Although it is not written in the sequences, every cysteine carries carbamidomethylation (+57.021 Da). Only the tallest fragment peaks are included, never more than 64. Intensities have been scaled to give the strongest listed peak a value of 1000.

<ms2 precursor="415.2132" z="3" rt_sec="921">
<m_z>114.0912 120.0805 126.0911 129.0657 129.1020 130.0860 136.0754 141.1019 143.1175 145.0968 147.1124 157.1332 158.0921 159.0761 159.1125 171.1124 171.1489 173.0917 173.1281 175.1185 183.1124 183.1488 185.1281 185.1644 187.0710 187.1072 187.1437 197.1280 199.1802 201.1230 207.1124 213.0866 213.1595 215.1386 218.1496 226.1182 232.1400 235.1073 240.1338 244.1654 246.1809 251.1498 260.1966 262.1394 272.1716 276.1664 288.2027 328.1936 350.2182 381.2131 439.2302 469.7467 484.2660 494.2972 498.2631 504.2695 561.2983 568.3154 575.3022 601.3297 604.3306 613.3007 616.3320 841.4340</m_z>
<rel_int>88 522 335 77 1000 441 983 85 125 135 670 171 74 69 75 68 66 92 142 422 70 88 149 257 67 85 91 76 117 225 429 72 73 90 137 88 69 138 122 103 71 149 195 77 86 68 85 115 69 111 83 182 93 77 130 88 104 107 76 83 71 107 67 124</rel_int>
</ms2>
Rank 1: AYAPCINHGIK - fair; AYAPCINHGLK - speculative
Mass alone cannot separate the I and L versions.
Precursor neutral mass: 1242.618 Da
Ion assignments (best match): y1 (147.1124) | y2 (260.1966) | y3++ (159.1125) | y5 (568.3154) | y7 (841.4340) | y8++ (469.7467) | b2 (235.1073) | y1-H2O (129.1020) | y1-NH3 (130.0860) | a2 (207.1124) | imm. Y (136.0754)

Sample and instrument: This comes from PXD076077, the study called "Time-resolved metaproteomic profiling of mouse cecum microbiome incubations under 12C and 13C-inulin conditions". Proteolysis was carried out with trypsin. Instrument: Orbitrap Fusion (fragmentation by HCD).